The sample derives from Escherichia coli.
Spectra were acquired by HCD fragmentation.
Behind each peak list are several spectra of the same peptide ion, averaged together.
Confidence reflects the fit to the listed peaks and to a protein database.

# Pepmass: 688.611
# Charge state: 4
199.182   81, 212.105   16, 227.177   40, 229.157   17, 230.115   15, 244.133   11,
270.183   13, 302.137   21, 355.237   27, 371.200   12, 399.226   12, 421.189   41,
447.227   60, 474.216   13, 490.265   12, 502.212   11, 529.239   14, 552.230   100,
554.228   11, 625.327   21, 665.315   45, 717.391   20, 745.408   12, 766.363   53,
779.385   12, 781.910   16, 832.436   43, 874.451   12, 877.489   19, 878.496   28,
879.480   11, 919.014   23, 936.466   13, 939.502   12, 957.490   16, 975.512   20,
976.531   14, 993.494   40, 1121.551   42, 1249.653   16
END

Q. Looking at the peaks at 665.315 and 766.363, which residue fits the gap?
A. The distance between the peaks is 101.048, which fits the residue mass of threonine (T), 101.048.

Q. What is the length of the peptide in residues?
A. It has 24 residues.

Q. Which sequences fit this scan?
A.
  LIQFGWETITEALKQGGITLMMDR	secure

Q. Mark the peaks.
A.
- a2, 199.182
- b2, 227.177
- int(TEA), 302.137
- b3, 355.237
- y3, 421.189
- y4, 552.230
- y11^2, 625.327
- y5, 665.315
- y13^2, 717.391
- b6, 745.408
- y6, 766.363
- y14^2, 781.910
- y15^2, 832.436
- b7, 874.451
- y8, 936.466
- y17^2, 939.502
- b8-H2O, 957.490
- y9, 993.494
- y10, 1121.551
- y11, 1249.653

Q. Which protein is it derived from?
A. Ketol-acid reductoisomerase (NADP(+)) (ilvC, P05793), residues 253 to 276.

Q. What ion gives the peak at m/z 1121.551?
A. The ion y10 accounts for m/z 1121.551: the last 10 residues (QGGITLMMDR), charge 1+.